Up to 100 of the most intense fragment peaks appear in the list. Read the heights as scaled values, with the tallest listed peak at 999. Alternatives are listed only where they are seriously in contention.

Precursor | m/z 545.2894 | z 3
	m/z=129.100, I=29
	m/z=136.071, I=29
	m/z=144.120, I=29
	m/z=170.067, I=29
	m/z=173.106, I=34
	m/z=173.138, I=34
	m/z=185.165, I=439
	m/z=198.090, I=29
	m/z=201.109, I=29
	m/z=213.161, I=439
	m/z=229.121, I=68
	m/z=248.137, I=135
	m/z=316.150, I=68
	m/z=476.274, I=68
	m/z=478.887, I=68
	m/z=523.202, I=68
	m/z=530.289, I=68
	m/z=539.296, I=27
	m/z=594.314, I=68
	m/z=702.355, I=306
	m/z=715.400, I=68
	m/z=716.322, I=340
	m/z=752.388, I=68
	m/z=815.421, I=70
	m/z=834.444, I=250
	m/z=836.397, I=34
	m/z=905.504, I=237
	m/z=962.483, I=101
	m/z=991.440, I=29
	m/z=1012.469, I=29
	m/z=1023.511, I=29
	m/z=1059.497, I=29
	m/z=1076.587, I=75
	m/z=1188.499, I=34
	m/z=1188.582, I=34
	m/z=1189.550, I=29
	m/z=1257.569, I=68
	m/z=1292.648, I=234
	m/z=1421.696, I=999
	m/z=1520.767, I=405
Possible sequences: {"IVESEEITEKIESK": "90%"}
Modified residues: none | Elemental formula: C70H120N16O28 | Intensity explained: 70% | Backbone bonds with an ion: 6 of 13 | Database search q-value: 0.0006 | Measured neutral mass: 1632.846 Da | Order taken from the database: S4-E5, E6-I7, T8-K10, I11-K14
Peak identities: 185.17 = a2+; 213.16 = b2+; 316.15 = int. VES; 476.27 = y4+; 530.29 = y9-NH3++; 539.30 = parent-H2O+++; 594.31 = y10-H2O++; 702.36 = y12-H2O++; 715.40 = y6-H2O+; 752.39 = y13-NH3++; 834.44 = y7+; 1012.47 = b9-H2O+; 1076.59 = y9+; 1188.58 = y10-NH3+; 1292.65 = y11+; 1421.70 = y12+; 1520.77 = y13+

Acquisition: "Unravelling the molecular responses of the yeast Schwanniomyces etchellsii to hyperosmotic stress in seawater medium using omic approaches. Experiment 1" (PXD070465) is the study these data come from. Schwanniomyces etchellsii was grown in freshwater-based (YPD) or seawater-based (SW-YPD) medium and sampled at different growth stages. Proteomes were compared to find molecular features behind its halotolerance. Sample details: organism: Schwanniomyces etchellsii; strain: CECT 11406; material: yeast cells. The protein sample was treated with trypsin for digestion. Mass spectrometer: TripleTOF 6600+.